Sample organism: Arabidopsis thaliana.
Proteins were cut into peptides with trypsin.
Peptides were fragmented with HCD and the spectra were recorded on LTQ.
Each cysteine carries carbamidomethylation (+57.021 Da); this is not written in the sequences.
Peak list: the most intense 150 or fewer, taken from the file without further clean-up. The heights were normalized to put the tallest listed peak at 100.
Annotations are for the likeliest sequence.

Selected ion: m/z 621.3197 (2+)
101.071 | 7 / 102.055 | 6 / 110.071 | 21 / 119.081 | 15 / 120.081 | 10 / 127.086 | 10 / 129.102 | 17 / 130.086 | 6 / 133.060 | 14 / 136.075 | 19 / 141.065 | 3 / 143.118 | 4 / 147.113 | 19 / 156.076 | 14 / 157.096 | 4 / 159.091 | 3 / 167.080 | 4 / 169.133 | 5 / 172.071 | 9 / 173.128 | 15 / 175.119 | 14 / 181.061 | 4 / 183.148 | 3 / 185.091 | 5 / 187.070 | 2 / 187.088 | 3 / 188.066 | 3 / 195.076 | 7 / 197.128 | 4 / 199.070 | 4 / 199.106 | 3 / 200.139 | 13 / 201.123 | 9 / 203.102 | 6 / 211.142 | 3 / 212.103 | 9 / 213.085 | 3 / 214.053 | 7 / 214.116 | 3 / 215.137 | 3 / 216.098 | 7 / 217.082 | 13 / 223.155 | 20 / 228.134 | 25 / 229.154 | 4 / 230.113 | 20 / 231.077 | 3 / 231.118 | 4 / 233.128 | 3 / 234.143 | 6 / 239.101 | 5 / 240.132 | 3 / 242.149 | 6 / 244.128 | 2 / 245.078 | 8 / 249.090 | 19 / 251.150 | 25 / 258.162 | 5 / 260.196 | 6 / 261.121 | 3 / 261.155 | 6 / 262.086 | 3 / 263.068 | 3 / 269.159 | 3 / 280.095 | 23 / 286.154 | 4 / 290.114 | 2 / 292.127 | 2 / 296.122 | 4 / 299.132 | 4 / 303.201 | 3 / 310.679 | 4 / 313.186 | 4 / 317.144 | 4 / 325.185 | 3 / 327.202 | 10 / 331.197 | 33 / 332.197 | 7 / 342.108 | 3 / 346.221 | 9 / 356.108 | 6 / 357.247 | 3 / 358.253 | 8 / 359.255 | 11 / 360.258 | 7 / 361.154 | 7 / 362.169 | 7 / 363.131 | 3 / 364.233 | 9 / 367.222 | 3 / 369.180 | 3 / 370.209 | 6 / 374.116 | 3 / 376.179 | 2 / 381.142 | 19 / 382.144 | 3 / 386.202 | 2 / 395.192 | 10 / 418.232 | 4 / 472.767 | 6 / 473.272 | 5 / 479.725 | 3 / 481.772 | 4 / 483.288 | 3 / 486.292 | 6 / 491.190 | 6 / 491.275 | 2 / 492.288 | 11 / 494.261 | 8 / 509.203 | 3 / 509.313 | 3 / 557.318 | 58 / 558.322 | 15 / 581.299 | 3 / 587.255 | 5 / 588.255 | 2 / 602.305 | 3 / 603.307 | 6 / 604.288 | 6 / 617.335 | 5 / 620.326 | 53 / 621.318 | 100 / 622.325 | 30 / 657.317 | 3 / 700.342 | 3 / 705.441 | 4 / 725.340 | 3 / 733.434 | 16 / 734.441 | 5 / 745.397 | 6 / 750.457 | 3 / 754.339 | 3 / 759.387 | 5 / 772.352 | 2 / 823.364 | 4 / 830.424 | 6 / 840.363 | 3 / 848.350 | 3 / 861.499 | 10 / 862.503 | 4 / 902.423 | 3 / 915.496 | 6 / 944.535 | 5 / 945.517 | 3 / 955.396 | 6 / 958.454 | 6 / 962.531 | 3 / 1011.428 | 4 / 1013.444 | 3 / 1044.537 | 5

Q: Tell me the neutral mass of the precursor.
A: Applying (m/z − 1.00728) × 2 yields 1240.625 Da.

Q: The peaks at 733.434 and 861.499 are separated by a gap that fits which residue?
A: Gap of 128.065 observed, consistent with residue mass 128.059 for glutamine (Q).

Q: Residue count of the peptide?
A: It has 10 residues.

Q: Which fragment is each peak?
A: 133.060 = y1, 280.095 = y2, 381.142 = y3, 509.203 = y4, 251.150 = b2, 364.233 = b3, 492.288 = b4, 310.679 = b5(2+), 733.434 = b6, 367.222 = b6(2+), 861.499 = b7, 962.531 = b8, 481.772 = b8(2+), 216.098 = y2-CH4SO, 262.086 = y2-H2O, 263.068 = y2-NH3, 317.144 = y3-CH4SO, 363.131 = y3-H2O, 491.190 = y4-H2O, 346.221 = b3-H2O, 944.535 = b8-H2O, 945.517 = b8-NH3, 472.767 = b8-H2O(2+), 223.155 = a2, 705.441 = a6, 621.318 = precursor(2+), 370.209 = internal LQQ, 483.288 = internal ILQQ, 101.071 = Imm-Q, 110.071 = Imm-H, 382.144 = y3 iso1, 473.272 = b8-H2O(2+) iso1, 734.441 = b6 iso1, 862.503 = b7 iso1

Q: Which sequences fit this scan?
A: HILQQLQTM[Oxidation]N (high, 99%)

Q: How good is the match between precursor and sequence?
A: The calculated value is m/z 621.3190, and the resulting error is +1.2 ppm.

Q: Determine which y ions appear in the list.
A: y1, y2, y3 and y4.